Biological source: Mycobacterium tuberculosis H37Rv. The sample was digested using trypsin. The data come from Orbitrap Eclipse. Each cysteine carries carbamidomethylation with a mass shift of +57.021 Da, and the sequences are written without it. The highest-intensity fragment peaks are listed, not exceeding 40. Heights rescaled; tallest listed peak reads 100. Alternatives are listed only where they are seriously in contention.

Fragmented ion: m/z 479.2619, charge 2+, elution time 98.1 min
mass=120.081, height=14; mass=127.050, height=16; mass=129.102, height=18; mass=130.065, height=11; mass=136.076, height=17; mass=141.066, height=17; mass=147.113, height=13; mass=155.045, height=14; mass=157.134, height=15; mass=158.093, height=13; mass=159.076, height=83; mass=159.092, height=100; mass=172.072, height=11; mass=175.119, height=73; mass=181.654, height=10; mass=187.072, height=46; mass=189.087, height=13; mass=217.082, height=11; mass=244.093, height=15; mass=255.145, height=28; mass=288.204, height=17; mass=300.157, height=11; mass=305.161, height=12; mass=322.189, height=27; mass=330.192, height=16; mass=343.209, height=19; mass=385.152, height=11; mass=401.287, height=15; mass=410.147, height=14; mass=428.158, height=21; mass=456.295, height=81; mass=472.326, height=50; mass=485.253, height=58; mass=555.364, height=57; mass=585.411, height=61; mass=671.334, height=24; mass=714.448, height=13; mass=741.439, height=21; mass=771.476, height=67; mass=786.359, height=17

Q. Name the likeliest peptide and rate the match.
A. DTWVLAPR
Probability correct: 99%
Other possibilities: -

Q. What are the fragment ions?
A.
* 158.093 = y1-NH3
* 159.092 = immonium W
* 175.119 = y1
* 189.087 = a2
* 217.082 = b2
* 255.145 = y2-NH3
* 343.209 = y3
* 385.152 = b3-H2O
* 456.295 = y4
* 555.364 = y5
* 741.439 = y6
Another precursor seems to contribute: DAGELALLR/2 at m/z 479.27, with b2 187.072, b3 244.093, y2 288.204, y3 401.287, y4 472.326, y5 585.411, y6 714.448, y7 771.476